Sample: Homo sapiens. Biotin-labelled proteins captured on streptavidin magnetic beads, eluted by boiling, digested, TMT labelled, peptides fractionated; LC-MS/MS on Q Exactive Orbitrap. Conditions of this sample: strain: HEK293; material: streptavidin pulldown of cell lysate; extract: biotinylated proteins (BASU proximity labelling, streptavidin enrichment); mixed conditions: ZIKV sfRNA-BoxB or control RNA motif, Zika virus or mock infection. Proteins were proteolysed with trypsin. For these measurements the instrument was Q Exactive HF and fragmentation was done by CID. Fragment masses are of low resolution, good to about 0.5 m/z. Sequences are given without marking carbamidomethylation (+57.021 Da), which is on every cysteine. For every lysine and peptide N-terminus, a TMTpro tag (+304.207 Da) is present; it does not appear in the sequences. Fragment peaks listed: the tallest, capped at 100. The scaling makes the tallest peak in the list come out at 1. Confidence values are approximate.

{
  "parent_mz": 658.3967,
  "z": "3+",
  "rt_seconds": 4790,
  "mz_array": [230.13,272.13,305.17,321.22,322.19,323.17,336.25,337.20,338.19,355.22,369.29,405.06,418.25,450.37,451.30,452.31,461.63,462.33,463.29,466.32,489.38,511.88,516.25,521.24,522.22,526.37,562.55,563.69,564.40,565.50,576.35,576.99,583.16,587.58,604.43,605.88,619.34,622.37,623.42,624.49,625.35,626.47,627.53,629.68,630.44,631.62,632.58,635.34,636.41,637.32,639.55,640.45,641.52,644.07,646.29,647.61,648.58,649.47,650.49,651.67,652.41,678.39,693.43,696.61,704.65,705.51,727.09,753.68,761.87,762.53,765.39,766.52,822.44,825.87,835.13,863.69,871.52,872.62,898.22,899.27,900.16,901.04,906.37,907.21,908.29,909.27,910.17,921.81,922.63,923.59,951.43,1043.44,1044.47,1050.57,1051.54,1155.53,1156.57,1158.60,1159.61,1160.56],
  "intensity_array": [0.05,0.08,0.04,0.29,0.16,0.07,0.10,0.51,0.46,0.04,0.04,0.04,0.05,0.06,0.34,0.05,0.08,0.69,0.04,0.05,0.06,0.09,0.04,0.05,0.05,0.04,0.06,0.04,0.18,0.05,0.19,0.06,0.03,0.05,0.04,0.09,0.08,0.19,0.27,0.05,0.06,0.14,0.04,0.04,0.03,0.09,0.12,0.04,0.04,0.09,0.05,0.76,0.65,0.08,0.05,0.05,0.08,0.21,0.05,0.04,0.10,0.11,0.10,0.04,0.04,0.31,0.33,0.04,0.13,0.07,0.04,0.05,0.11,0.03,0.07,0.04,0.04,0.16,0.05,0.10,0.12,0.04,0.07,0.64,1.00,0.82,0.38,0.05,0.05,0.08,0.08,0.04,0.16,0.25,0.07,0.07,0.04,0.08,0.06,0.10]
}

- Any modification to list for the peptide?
  No, none to report.

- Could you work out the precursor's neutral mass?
  1972.168 Da, the result of (m/z minus 1.00728) times 3.

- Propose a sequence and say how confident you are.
  KADVEEEIK (prob. 99%)

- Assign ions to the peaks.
  - 451.30: y1+
- 452.31: y1+ isotope
- 462.33: b3++
- 511.88: b4++
- 564.40: y2+
- 565.50: y2+ isotope
- 576.35: b5++
- 652.41: p-H2O+++
- 693.43: y3+
- 705.51: b7++
- 761.87: b8++
- 822.44: y4+
- 923.59: b3+
- 951.43: y5+
- 1050.57: y6+
- 1051.54: y6+ isotope

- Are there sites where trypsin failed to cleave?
  Uncut after K1; total 1.